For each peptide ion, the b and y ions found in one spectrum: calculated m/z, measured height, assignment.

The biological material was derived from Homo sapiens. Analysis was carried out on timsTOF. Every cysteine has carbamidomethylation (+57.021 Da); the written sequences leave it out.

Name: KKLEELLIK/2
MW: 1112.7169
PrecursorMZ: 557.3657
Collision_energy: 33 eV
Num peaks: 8
260.197 628 y2
373.281 496 y3
628.366 344 b5
741.451 999 b6
744.450 146 y6
854.535 569 b7
857.534 344 y7
985.629 278 y8

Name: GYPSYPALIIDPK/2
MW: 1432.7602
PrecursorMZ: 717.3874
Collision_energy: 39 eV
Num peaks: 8
318.145 299 b3
359.193 440 y3
472.277 999 y4
698.445 496 y6
769.482 535 y7
866.535 645 y8
1029.598 299 y9
1116.630 354 y10

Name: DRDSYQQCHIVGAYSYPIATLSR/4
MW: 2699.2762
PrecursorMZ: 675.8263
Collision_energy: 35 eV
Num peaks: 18
379.232 669 y7²⁺
474.194 616 b4
476.283 562 y4
547.320 839 y5
595.736 892 b9²⁺
637.258 999 b5
652.278 812 b10²⁺
660.404 660 y6
701.812 678 b11²⁺
730.323 820 b12²⁺
757.457 740 y7
765.841 678 b13²⁺
847.373 910 b14²⁺
890.889 490 b15²⁺
893.375 205 b7
904.462 312 y16²⁺
920.520 410 y8
1007.552 357 y9

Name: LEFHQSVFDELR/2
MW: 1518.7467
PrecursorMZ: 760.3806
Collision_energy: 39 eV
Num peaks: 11
288.203 681 y2
527.261 651 b4
655.320 325 b5
679.341 462 y5
742.352 462 b6
778.409 447 y6
841.420 363 b7
865.441 424 y7
993.500 999 y8
1103.516 469 b9
1130.559 500 y9

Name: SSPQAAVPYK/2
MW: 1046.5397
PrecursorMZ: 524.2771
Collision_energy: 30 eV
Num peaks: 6
400.183 662 b4
407.229 999 y3
577.334 620 y5
648.372 862 y6
776.430 694 y7
873.483 494 y8

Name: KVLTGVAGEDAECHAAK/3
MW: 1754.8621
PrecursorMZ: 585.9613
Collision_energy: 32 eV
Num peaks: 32
289.187 413 y3
341.255 452 b3
358.163 324 y6²⁺
363.729 407 b8²⁺
393.682 848 y7²⁺
426.246 748 y4
442.302 435 b4
499.324 402 b5
544.227 368 y10²⁺
579.746 419 y11²⁺
585.804 580 b12²⁺
586.277 625 y5
598.392 809 b6
657.791 547 y13²⁺
669.429 273 b7
708.315 999 y14²⁺
715.319 335 y6
726.451 413 b8
734.348 324 b14²⁺
764.857 402 y15²⁺
769.867 558 b15²⁺
786.356 530 y7
805.386 686 b16²⁺
814.391 396 y16²⁺
855.493 659 b9
901.383 647 y8
970.520 206 b10
1030.426 285 y9
1041.557 246 b11
1087.447 385 y10
1158.484 368 y11
1257.553 340 y12

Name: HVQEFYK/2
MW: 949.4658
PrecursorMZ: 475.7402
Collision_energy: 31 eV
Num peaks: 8
310.176 999 y2
365.193 392 b3
457.245 88 y3
494.236 145 b4
586.287 387 y4
641.304 242 b5
714.346 269 y5
813.414 370 y6

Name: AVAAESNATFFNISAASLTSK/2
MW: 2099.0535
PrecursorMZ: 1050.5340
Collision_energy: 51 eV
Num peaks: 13
442.230 912 b5
448.277 999 y4
535.309 649 y5
606.346 662 y6
643.305 300 b7
677.383 749 y7
714.342 487 b8
764.415 487 y8
815.389 887 b9
962.458 849 b10
991.542 275 y10
1138.610 899 y11
1386.726 974 y13

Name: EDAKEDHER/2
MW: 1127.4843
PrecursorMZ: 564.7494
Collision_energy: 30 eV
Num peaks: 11
304.162 509 y2
441.220 999 y3
556.247 677 y4
573.251 451 b5
685.290 793 y5
688.278 458 b6
813.385 316 y6
825.337 239 b7
884.422 161 y7
954.380 477 b8
999.449 348 y8

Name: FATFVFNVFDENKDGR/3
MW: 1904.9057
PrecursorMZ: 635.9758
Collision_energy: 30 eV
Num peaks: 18
320.160 70 b3
417.191 999 y7²⁺
467.229 116 b4
490.725 279 y8²⁺
540.259 581 y9²⁺
566.297 139 b5
589.305 395 y5
597.281 476 y10²⁺
670.815 581 y11²⁺
718.348 738 y6
720.349 494 y12²⁺
793.884 877 y13²⁺
833.375 360 y7
844.407 407 y14²⁺
879.926 215 y15²⁺
980.443 517 y8
1193.555 354 y10
1340.623 226 y11

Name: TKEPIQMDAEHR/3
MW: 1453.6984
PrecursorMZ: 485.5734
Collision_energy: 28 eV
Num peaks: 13
312.178 779 y2
349.198 939 b6²⁺
359.193 659 b3
441.220 779 y3
456.245 689 b4
500.237 969 y8²⁺
512.258 490 y4
569.329 699 b5
627.284 789 y5
677.333 809 y11²⁺
758.325 719 y6
886.384 529 y7
999.468 999 y8

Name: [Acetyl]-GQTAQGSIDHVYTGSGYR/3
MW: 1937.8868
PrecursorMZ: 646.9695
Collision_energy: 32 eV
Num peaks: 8
482.236 658 y4
528.241 999 b5
539.257 632 y5
700.826 922 b13²⁺
805.882 982 y15²⁺
856.405 435 y16²⁺
900.406 213 b9
920.435 478 y17²⁺

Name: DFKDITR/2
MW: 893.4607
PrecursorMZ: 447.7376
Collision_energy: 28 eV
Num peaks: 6
276.167 319 y2
389.251 577 y3
504.278 999 y4
506.225 261 b4
632.373 592 y5
779.441 61 y6